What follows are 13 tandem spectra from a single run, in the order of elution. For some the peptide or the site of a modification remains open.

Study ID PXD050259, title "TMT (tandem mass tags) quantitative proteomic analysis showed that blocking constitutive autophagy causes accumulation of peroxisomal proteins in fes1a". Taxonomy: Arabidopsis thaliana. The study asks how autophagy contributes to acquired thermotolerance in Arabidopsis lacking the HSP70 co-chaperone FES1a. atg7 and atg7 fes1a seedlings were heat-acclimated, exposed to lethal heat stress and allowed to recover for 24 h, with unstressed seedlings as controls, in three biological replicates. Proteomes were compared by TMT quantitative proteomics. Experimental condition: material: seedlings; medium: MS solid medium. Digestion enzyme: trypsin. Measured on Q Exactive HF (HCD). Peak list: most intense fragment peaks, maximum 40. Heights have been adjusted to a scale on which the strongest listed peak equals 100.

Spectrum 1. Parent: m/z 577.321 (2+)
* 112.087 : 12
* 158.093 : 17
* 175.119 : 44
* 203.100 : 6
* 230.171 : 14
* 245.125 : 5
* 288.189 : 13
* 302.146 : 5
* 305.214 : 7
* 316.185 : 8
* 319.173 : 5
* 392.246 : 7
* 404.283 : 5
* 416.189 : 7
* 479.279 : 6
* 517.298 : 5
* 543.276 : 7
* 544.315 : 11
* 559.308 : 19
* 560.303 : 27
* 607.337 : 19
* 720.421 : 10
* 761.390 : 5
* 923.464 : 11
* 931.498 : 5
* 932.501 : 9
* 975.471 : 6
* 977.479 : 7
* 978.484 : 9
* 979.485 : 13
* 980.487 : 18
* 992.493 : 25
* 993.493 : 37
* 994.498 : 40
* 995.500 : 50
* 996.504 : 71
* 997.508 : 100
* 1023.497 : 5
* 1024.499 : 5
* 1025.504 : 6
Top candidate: not identified
Precursor neutral mass: 1152.627 Da

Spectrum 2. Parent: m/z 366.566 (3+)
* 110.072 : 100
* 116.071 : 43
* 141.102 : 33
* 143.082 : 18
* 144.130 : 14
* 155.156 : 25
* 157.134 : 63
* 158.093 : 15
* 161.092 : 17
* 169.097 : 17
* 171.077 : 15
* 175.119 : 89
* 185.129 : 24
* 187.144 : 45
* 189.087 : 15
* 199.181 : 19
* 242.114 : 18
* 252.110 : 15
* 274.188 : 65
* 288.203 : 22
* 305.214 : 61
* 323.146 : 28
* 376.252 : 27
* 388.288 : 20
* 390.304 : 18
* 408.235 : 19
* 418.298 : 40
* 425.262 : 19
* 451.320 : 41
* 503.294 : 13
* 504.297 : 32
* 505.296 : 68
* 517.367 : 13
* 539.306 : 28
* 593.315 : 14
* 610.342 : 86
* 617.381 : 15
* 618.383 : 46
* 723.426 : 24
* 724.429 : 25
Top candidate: no peptide assigned
Precursor neutral mass: 1096.676 Da

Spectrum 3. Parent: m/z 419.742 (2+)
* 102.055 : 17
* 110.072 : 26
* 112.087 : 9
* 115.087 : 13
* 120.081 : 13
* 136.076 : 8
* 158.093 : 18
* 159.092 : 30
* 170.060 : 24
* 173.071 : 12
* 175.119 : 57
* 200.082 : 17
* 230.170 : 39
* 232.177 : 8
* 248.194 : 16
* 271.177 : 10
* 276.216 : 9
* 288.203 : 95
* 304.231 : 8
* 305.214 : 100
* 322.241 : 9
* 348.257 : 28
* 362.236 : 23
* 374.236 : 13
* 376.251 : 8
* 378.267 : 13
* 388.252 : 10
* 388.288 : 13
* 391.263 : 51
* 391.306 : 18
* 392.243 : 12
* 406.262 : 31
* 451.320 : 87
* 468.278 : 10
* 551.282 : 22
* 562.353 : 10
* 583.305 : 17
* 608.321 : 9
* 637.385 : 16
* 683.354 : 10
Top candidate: no reliable match
Precursor neutral mass: 837.469 Da

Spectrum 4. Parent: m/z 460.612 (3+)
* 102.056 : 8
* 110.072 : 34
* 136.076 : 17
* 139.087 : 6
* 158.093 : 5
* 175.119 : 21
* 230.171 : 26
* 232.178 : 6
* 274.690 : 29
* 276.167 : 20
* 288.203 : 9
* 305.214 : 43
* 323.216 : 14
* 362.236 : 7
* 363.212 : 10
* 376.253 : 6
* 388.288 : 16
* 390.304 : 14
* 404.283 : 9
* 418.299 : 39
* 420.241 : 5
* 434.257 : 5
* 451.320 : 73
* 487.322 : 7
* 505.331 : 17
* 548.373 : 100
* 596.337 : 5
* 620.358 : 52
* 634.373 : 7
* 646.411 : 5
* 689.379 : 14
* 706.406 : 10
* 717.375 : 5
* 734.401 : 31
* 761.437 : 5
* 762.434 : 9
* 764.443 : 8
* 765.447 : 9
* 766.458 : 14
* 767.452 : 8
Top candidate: unknown
Precursor neutral mass: 1378.814 Da

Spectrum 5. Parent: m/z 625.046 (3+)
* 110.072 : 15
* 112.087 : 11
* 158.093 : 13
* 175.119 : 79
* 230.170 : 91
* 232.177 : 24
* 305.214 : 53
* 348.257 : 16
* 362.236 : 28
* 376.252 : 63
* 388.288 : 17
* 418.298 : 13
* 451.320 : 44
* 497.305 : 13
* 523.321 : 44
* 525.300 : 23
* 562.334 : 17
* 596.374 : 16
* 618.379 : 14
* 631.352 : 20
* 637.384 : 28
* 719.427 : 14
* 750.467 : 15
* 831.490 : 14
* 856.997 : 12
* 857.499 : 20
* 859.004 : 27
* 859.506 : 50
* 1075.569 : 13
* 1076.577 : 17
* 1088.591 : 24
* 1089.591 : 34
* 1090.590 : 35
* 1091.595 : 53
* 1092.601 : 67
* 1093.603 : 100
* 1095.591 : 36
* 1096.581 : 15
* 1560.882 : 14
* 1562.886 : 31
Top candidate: [TMTpro]-GK[TMTpro]AEELGEK[TMTpro] (confidence 0.80)
Precursor neutral mass: 1872.116 Da
Assigned peaks: 305.214 -> cleaved tag; 362.236 -> b1; 451.320 -> y1; 562.334 -> b5^2; 637.384 -> y3; 750.467 -> y4

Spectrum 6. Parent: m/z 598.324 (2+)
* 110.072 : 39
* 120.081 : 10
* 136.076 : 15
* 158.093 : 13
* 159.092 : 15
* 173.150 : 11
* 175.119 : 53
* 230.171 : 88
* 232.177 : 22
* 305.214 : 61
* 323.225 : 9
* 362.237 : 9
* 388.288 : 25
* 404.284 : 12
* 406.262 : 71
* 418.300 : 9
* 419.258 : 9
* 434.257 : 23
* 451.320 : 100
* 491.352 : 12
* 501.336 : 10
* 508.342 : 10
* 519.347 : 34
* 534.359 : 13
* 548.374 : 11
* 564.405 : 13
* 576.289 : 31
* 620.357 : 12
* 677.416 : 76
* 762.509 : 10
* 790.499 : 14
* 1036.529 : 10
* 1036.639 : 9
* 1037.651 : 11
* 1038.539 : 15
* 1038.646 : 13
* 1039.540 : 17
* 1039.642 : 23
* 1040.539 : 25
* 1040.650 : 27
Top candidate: unknown
Precursor neutral mass: 1194.633 Da

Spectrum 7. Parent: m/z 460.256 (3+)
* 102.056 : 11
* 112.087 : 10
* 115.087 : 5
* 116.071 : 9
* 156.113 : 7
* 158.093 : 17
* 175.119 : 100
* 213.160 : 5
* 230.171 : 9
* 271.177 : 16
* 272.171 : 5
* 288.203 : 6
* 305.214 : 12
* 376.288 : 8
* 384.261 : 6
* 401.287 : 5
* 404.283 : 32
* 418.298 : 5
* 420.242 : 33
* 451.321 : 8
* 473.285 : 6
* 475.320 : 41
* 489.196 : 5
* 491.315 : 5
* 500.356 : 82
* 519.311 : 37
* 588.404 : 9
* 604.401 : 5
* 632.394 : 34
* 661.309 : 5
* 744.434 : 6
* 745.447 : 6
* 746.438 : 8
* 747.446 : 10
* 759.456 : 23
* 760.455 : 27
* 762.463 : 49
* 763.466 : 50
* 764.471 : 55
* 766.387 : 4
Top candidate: unidentified
Precursor neutral mass: 1377.746 Da

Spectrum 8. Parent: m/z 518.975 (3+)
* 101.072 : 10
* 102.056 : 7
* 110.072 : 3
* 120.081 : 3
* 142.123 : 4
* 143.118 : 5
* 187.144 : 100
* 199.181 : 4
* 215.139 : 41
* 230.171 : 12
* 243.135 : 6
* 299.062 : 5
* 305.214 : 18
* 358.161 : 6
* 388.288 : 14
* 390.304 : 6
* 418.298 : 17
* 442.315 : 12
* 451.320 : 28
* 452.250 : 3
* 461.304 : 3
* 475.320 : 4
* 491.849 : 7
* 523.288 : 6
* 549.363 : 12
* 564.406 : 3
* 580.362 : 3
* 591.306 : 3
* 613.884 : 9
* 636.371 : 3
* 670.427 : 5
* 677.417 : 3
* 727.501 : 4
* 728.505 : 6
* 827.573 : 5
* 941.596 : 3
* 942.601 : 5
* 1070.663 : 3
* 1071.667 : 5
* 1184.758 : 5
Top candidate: [TMTpro]-M[Oxidation]ALIEPEK[TMTpro] (confidence 0.80)
Precursor neutral mass: 1553.903 Da
Assigned peaks: 102.056 -> imm(E); 305.214 -> cleaved tag; 451.320 -> y1; 452.250 -> b1; 523.288 -> b2; 580.362 -> y2; 636.371 -> b3; 677.417 -> y3

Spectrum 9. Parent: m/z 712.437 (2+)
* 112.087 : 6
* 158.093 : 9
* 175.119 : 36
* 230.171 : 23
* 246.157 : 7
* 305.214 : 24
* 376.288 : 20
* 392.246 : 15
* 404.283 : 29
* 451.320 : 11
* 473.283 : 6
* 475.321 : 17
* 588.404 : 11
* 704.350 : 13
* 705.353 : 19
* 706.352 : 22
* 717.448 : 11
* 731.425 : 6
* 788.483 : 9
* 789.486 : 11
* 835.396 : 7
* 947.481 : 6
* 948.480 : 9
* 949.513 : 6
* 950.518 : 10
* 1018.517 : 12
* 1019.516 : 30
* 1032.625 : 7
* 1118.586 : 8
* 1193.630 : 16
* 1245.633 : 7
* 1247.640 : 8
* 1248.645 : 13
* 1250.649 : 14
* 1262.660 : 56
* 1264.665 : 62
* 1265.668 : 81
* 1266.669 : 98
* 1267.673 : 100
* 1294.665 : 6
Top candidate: [TMTpro]-SPLEIEK[TMTpro] (confidence 0.35)
Precursor neutral mass: 1422.859 Da
Assigned peaks: 305.214 -> cleaved tag; 392.246 -> b1; 451.320 -> y1; 731.425 -> b4; 1032.625 -> y6
Likely also present: [TMTpro]-VALEAC[Carbamidomethyl]VQAR (2+), giving 175.119 -> y1; 246.157 -> y2; 473.283 -> y4; 475.321 -> b2; 588.404 -> b3; 704.350 -> y6; 717.448 -> b4; 788.483 -> b5

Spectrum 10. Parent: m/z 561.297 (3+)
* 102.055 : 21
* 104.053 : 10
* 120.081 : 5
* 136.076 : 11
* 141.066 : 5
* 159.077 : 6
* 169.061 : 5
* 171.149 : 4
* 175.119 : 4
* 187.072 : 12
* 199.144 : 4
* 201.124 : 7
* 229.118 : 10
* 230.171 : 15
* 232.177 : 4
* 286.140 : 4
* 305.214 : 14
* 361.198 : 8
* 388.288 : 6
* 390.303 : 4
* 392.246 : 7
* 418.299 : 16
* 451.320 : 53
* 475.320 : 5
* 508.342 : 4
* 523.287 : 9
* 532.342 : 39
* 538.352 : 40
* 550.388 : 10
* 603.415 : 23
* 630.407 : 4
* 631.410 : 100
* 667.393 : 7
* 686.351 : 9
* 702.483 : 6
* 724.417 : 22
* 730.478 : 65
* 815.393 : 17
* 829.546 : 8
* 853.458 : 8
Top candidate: [TMTpro]-SMYEMGEVK[TMTpro] (confidence 0.85)
Theoretical neutral mass: 1680.8712 Da
Matched intensity: 27%
Precursor neutral mass: 1680.869 Da
Assigned peaks: 102.055 -> imm(E); 104.053 -> imm(M); 136.076 -> imm(Y); 286.140 -> int. GEV; 305.214 -> cleaved tag; 392.246 -> b1; 451.320 -> y1; 523.287 -> b2; 550.388 -> y2; 686.351 -> b3; 815.393 -> b4
Likely also present: [TMTpro]-LGGVVVEGESK[TMTpro] (3+), giving 475.320 -> b2; 532.342 -> b3; 538.352 -> y2; 631.410 -> b4; 667.393 -> y3; 724.417 -> y4; 730.478 -> b5; 829.546 -> b6; 853.458 -> y5

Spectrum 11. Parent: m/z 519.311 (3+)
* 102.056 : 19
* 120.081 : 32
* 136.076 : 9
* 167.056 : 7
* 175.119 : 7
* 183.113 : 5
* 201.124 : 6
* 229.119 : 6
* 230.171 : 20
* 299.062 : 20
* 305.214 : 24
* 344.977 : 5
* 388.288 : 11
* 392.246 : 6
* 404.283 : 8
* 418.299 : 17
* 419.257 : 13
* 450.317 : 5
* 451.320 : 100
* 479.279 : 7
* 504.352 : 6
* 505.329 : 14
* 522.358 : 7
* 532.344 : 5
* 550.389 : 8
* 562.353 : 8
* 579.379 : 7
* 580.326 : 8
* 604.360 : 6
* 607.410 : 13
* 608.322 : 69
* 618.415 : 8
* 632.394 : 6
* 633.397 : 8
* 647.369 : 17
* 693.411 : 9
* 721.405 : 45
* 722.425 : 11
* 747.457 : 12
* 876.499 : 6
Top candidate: [TMTpro]-SSELLDGVK[TMTpro] (confidence 0.99)
Theoretical neutral mass: 1554.9114 Da
Matched intensity: 53%
Precursor neutral mass: 1554.911 Da
Assigned peaks: 102.056 -> imm(E); 201.124 -> int. LD-CO; 229.119 -> int. LD; 305.214 -> cleaved tag; 392.246 -> b1; 451.320 -> y1; 479.279 -> b2; 550.389 -> y2; 580.326 -> a3; 607.410 -> y3; 608.322 -> b3; 693.411 -> a4; 721.405 -> b4

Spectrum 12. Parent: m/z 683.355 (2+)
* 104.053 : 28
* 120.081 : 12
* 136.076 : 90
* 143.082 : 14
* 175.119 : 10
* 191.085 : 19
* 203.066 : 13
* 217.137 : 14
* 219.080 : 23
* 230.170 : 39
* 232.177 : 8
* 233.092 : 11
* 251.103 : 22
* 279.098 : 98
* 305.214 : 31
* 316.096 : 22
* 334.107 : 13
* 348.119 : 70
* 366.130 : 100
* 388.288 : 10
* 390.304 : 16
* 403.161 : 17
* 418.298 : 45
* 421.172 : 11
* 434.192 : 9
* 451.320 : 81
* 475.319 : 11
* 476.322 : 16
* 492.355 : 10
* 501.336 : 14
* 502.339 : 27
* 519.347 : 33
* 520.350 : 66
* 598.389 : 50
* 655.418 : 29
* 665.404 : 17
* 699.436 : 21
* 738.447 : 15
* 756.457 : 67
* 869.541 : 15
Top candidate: no reliable match
Precursor neutral mass: 1364.695 Da

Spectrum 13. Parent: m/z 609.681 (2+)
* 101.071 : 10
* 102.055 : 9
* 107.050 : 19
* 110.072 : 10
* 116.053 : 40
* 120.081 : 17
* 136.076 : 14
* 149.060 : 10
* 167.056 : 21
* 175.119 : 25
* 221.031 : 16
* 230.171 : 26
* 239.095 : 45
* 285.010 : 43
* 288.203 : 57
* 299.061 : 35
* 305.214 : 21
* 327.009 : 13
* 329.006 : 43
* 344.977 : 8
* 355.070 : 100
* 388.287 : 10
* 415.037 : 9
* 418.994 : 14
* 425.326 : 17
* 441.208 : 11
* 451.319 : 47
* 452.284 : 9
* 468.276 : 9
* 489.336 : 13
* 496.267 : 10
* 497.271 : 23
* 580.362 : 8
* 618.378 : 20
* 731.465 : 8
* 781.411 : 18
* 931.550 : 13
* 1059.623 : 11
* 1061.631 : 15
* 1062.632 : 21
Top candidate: no confident match
Precursor neutral mass: 1217.347 Da